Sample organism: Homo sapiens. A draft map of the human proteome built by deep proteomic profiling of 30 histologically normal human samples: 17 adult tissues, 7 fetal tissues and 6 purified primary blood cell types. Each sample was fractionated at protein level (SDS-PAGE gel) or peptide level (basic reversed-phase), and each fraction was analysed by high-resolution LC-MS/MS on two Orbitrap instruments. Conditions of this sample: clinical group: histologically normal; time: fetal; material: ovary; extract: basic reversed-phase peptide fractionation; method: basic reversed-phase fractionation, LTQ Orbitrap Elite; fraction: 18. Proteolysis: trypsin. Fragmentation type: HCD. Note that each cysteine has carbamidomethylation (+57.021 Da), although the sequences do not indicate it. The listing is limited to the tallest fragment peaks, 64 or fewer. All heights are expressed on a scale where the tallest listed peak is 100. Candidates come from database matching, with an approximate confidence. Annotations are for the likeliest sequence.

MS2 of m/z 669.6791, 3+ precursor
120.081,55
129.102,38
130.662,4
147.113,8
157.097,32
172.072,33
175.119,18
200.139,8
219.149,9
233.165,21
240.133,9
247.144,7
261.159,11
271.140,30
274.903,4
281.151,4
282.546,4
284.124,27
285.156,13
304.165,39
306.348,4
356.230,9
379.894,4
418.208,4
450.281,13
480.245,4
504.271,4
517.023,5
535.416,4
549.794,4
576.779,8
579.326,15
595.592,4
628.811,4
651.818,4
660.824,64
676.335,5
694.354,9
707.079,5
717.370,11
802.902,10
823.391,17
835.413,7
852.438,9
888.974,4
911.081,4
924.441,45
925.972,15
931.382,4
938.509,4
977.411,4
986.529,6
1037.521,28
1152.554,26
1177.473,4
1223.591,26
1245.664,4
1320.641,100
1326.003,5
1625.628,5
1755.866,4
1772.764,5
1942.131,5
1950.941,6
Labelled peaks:
y1+ 175.12
y3+ 450.28
y4+ 579.33
y5+ 694.35
y6+ 823.39
y7+ 924.44
y8+ 1037.52
y9+ 1152.55
y9++ 576.78
y10+ 1223.59
y11+ 1320.64
y11++ 660.82
y12++ 717.37
y14++ 802.90
y15++ 852.44
y16++ 925.97
b1+ 157.10
b2+ 304.17
y5-H2O+ 676.34
y11-H2O++ 651.82
a1+ 129.10
internal GN 172.07
internal FV-CO 219.15
internal FV 247.14
internal VGN 271.14
internal PAD 284.12
internal GNL 285.16
internal FVGN 418.21
F immonium 120.08
Likeliest peptide: [Carbamyl]-LFVGNLPADITEDEFKR
ID confidence: almost certain, 99%
Competing matches: -
Modified residues: carbamylation on the N-terminus | Molecular formula: C90H139N23O29 | Share of listed intensity explained: 78% | Species: Homo sapiens | Precursor neutral mass: 2006.015 Da | Order taken from the database: G4-N5, F15-K16